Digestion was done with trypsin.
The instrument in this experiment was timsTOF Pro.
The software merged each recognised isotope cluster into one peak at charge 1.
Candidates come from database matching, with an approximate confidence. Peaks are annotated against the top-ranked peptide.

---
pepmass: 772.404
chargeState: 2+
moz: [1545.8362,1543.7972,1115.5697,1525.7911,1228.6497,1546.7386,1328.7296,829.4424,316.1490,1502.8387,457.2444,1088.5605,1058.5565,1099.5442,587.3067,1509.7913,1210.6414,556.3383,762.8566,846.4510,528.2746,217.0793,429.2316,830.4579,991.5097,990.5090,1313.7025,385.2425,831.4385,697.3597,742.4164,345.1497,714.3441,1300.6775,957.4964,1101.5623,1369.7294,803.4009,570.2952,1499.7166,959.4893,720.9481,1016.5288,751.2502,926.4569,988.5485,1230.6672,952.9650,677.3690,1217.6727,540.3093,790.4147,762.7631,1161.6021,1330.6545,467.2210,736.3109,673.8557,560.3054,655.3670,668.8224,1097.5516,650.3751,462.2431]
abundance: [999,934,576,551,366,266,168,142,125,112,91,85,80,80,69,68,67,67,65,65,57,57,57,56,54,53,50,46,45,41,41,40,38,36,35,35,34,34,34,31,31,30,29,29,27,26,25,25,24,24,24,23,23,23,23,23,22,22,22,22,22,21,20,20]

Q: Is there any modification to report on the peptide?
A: Yes, the peptide has hydroxyisobutyrylation on K9.

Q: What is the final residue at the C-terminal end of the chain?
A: Lysine, i.e. K.

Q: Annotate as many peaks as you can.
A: 457.24 [y3+]; 528.27 [y4+]; 742.42 [y5+]; 829.44 [y6+]; 957.50 [y7+]; 1058.56 [y8+]; 1115.57 [y9+]; 1228.65 [y10+]; 217.08 [b2+]; 316.15 [b3+]; 429.23 [b4+]; 587.31 [b6+]; 1016.53 [b9+]; 1097.55 [y9-H2O+]; 1210.64 [y10-H2O+]; 655.37 [y11-H2O++]; 697.36 [b7-H2O+]; 1543.80 [p+]

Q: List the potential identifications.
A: SEVLGTQSK[hydroxyisobutyryl]AFYK, probability 0.90

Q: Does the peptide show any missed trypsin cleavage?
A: It has none.

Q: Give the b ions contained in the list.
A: b2, b3, b4, b6 and b9.

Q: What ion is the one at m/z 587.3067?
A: m/z 587.3067 corresponds to b6+, i.e. the first 6 residues (SEVLGT), charge 1+.